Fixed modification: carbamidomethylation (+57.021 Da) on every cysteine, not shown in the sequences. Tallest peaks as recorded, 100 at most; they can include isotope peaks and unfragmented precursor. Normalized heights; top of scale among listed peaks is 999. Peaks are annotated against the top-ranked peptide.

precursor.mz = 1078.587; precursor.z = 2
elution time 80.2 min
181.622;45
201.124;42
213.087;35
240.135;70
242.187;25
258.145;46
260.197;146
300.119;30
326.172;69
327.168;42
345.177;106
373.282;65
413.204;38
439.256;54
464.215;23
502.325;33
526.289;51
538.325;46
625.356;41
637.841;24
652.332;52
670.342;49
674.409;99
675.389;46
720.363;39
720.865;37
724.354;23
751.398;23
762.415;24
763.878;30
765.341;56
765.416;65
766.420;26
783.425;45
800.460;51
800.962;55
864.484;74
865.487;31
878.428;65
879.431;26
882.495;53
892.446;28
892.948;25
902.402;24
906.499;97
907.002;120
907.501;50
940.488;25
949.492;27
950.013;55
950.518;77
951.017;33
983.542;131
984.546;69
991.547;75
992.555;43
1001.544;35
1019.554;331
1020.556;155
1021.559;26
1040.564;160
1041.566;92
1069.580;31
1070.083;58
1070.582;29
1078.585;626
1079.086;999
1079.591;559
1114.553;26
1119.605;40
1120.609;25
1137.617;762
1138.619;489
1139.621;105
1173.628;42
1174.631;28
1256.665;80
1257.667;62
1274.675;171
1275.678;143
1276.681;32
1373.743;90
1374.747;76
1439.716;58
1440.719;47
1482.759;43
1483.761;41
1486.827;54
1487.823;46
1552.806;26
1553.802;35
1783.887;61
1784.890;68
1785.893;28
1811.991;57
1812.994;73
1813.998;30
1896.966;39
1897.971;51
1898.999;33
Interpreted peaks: y2 (260.197), y3 (373.282), y4 (502.325), y6 (674.409), y9 (983.542), y10 (1040.564), y11 (1137.617), y12 (1274.675), y12++ (637.841), y13 (1373.743), y14 (1486.827), y15++ (800.460), y17 (1811.991), y17++ (906.499), y18++ (950.013), b3 (258.145), b4 (345.177), b7 (670.342), b8 (783.425), b9 (882.495), b10 (1019.554), b12 (1173.628), b15 (1482.759), b18 (1783.887), b18++ (892.446), b19 (1896.966), y2-H2O (242.187), y11-H2O (1119.605), y12-H2O (1256.665), b3-H2O (240.135), b4-H2O (327.168), b7-H2O (652.332), b8-H2O (765.416), b9-H2O (864.484), b10-H2O (1001.544), precursor-H2O++ (1069.580), precursor++ (1078.585), int. SI (201.124), int. PD (213.087), int. SPD (300.119), int. PDL (326.172), int. ISPD (413.204), int. PDLL (439.256), int. PGPPD (464.215), int. PDLLV (538.325), b8-H2O iso1 (766.420), y15++ iso1 (800.962), b9-H2O iso1 (865.487), b18++ iso1 (892.948), y17++ iso1 (907.002), y17++ iso2 (907.501), y18++ iso1 (950.518), y18++ iso2 (951.017), y9 iso1 (984.546), b10 iso1 (1020.556), b10 iso2 (1021.559), y10 iso1 (1041.566), precursor-H2O++ iso1 (1070.083), precursor-H2O++ iso2 (1070.582), precursor++ iso1 (1079.086), precursor++ iso2 (1079.591), y11-H2O iso1 (1120.609), y11 iso1 (1138.619), y11 iso2 (1139.621), b12 iso1 (1174.631), y12-H2O iso1 (1257.667), y12 iso1 (1275.678), y12 iso2 (1276.681), y13 iso1 (1374.747), b15 iso1 (1483.761), y14 iso1 (1487.823), b18 iso1 (1784.890), b18 iso2 (1785.893), y17 iso1 (1812.994), y17 iso2 (1813.998), b19 iso1 (1897.971)
Ranked matches: {"GSISPDLLVHPGPPDTAEILK": "near certain"}
Modified residues: none
Calculated mass: 2155.1525 Da
Backbone bonds with an ion: 13 of 20
Source protein: 28S ribosomal protein S36, mitochondrial (Kgd4, A0A8C2MFV4)
Location: 58-78
Taxon: Cricetulus griseus
Observed mass: 2155.159 Da
Residues the ladder does not order: G1-I3, P5-D6, P13-D15, T16-A17, L20-K21

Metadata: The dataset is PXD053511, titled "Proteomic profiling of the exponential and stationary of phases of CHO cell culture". Source species: Cricetulus griseus. Proteins were subjected to digestion with trypsin. Tandem mass spectra were obtained on Orbitrap Eclipse by means of HCD fragmentation.